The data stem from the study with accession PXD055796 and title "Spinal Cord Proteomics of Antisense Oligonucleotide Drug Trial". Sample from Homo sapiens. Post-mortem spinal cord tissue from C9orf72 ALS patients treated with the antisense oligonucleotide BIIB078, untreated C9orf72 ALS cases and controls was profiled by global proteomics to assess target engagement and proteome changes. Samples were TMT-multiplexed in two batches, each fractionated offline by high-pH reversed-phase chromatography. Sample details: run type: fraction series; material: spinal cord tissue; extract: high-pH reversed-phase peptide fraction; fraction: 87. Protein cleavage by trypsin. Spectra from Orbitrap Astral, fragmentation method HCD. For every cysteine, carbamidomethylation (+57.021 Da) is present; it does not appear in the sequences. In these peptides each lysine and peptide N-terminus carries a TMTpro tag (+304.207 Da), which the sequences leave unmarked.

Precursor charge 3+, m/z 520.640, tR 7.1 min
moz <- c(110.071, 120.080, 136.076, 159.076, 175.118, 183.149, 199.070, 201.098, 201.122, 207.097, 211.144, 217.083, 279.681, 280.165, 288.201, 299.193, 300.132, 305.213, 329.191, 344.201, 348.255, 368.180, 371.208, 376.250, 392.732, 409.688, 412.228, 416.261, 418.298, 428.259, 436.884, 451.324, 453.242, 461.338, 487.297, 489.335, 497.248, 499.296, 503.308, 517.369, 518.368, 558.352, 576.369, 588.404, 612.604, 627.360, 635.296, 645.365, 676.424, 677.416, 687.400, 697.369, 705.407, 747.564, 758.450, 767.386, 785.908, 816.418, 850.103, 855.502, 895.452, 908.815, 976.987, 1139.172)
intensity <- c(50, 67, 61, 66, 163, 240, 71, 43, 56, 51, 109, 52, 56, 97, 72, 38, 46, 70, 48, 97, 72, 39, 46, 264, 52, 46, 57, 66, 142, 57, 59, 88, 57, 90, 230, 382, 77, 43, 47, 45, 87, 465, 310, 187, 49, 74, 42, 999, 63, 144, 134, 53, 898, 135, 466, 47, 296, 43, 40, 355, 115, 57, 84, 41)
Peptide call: ALSEPLSAAQLR
Confidence: 0.99
PTMs: only the fixed ones; Calculated mass: 1558.9003 Da; Source protein: Cholinephosphotransferase 1 (CHPT1, Q8WUD6); Position in protein: 16-27; Organism: Homo sapiens; Measured neutral mass: 1558.898 Da; Residues whose order the peaks leave open: S7-A8
Labelled peaks: 645.365 y6; 705.407 b4; 758.450 y7; 558.352 b3-H2O; 489.335 b2; 855.502 y8; 576.369 b3; 376.250 b1; 183.149 PL-CO internal; 487.297 y4; 175.118 y1; 677.416 a4; 687.400 b4-H2O; 211.144 PL internal; 461.338 a2; 627.360 y6-H2O; 288.201 y2; 348.255 a1; 199.070 SE-H2O internal; 305.213 intact tag; 416.261 y3; 159.076 SA internal; 428.259 y8²⁺; 201.122 LS internal; 217.083 SE internal